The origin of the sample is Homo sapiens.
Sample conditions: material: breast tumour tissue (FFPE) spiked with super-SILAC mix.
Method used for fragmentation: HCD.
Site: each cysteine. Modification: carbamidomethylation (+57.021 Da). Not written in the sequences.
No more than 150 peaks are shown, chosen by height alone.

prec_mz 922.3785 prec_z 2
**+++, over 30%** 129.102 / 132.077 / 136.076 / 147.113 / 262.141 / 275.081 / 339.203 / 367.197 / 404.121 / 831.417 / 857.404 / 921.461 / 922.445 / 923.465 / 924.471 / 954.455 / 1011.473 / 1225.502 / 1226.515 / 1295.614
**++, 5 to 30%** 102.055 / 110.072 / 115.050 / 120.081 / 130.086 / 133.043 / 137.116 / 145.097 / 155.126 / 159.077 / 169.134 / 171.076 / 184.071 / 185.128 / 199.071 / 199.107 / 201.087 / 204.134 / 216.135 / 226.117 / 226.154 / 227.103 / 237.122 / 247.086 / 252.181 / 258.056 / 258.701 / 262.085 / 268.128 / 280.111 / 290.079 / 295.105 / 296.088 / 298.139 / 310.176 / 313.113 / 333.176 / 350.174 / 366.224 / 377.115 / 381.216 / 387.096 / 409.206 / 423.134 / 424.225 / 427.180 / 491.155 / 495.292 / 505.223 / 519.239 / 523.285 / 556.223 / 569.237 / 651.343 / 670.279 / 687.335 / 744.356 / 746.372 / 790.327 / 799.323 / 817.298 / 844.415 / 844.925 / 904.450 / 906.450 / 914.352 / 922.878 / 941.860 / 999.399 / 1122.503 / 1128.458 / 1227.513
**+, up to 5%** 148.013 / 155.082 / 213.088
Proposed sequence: NCESKPEAEETCFDK - 99%
Formula: C74H114N20O31S2
Backbone bonds with an ion: 12 of 14
Precursor neutral mass: 1842.742 Da
Assignments:
* 147.113 = y1
* 262.141 = y2
* 409.206 = y3
* 569.237 = y4
* 670.279 = y5
* 799.323 = y6
* 999.399 = y8
* 1128.458 = y9
* 1225.502 = y10
* 275.081 = b2
* 404.121 = b3
* 491.155 = b4
* 129.102 = y1-H2O
* 130.086 = y1-NH3
* 556.223 = y9-NH3++
* 258.056 = b2-NH3
* 387.096 = b3-NH3
* 247.086 = a2
* 298.139 = internal-PEA
* 377.115 = internal-CES
* 423.134 = internal-CFD
* 427.180 = internal-PEAE
* 102.055 = imm. E
* 120.081 = imm. F
* 133.043 = imm. C(cam)
* 1226.515 = y10 M+1
* 1227.513 = y10 M+2